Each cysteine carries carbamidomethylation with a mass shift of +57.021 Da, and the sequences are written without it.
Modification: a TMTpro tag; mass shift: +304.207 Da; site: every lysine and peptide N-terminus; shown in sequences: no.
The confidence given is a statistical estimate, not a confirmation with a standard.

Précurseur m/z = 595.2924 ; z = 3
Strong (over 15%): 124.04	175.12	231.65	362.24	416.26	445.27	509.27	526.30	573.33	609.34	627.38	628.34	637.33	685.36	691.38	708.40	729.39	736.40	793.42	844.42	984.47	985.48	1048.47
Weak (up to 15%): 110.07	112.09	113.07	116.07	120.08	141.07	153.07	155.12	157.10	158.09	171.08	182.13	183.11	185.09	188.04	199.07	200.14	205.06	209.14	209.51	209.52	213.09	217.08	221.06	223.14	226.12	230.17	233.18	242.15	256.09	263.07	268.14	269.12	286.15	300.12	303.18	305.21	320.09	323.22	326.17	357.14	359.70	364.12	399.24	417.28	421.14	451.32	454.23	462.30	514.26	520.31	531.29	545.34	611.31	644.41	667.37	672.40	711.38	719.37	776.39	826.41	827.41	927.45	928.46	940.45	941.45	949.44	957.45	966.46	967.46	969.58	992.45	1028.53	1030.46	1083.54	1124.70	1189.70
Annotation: 175.12 y1, 303.18 y2, 416.26 y3, 531.29 y4, 628.34 y5, 729.39 y6, 844.42 y7, 1048.47 y9, 362.24 b1, 509.27 b2, 637.33 b3, 736.40 b4, 793.42 b5, 940.45 b6, 158.09 y1-NH3, 286.15 y2-NH3, 399.24 y3-NH3, 514.26 y4-NH3, 611.31 y5-NH3, 711.38 y6-H2O, 826.41 y7-H2O, 927.45 y8-CH4SO, 984.47 y9-CH4SO, 1030.46 y9-H2O, 1083.54 y10-CH4SO, 445.27 b2-CH4SO, 573.33 b3-CH4SO, 672.40 b4-CH4SO, 719.37 b4-NH3, 776.39 b5-NH3, 609.34 a3, 708.40 a4, 157.10 internal-VG, 185.09 internal-PD-CO, 199.07 internal-DT-H2O, 205.06 internal-GM(+15.99), 213.09 internal-PD, 217.08 internal-DT, 242.15 internal-IQ, 263.07 internal-M(+15.99)D, 320.09 internal-GM(+15.99)D, 326.17 internal-PDI, 364.12 internal-M(+15.99)DT, 421.14 internal-GM(+15.99)DT, 454.23 internal-PDIQ, 112.09 immonium R-NH3, 305.21 whole tag
Best hit: GM(+15.99)QVGM(+15.99)DTPDIQR
Confidence in the match: secure, 99%
Alternatives: none in contention
Molecular formula: C66[13C]7H123N19[15N]2O26S2
Calculated monoisotopic mass: 1782.8565 Da
Backbone bonds with an ion: 12 of 12
Protein: Nebulette isoform X1 (NEBL, A0A9F2NVJ8)
Organism: Python bivittatus
Observed mass: 1782.855 Da

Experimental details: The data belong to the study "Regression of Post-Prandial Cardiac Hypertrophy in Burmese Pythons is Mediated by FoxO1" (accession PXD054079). The biological source of the sample is Python bivittatus. Experimental condition: material: heart ventricle tissue; mixed: pooled feeding timepoints (TMT multiplex). The proteins were cleaved with trypsin. The spectra were recorded on Q Exactive HF-X. Fragment peaks have been charge-reduced to 1+ wherever their charge could be determined.